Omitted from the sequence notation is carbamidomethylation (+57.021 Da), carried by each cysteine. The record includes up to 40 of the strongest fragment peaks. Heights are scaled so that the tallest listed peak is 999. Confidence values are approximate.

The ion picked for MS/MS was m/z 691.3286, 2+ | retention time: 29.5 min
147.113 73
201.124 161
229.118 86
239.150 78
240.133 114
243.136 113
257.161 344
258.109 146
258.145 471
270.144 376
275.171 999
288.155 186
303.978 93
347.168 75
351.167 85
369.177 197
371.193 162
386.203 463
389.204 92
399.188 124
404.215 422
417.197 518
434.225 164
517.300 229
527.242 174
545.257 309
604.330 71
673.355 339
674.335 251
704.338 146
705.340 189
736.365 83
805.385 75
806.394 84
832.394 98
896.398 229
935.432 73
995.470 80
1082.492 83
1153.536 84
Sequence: EVASVCNQSLM[Oxidation]K [90%]
Mods: oxidation on M11
Formula: C55H96N16O21S2
Monoisotopic mass: 1380.6377 Da
Error: +3.6 ppm
Bonds covered: 6 of 11
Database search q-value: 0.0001
Peak assignments:
147.113 73 y1
201.124 161 a2
229.118 86 b2
239.150 78 unknown
240.133 114 unknown
243.136 113 unknown
257.161 344 unknown
258.109 146 unknown
258.145 471 unknown
270.144 376 unknown
275.171 999 unknown
288.155 186 unknown
303.978 93 unknown
347.168 75 unknown
351.167 85 unknown
369.177 197 b4-H2O
371.193 162 unknown
386.203 463 unknown
389.204 92 unknown
399.188 124 unknown
404.215 422 unknown
417.197 518 unknown
434.225 164 unknown
517.300 229 unknown
527.242 174 unknown
545.257 309 unknown
604.330 71 unknown
673.355 339 unknown
674.335 251 unknown
704.338 146 unknown
705.340 189 unknown
736.365 83 y6
805.385 75 unknown
806.394 84 unknown
832.394 98 y7-CH4SO
896.398 229 y7
935.432 73 unknown
995.470 80 y8
1082.492 83 y9
1153.536 84 y10

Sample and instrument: Biological source: Bos taurus. Sample details: material: hypothalamic arcuate nucleus. The enzyme used for digestion was trypsin. Fragmentation: HCD; instrument: Q Exactive HF.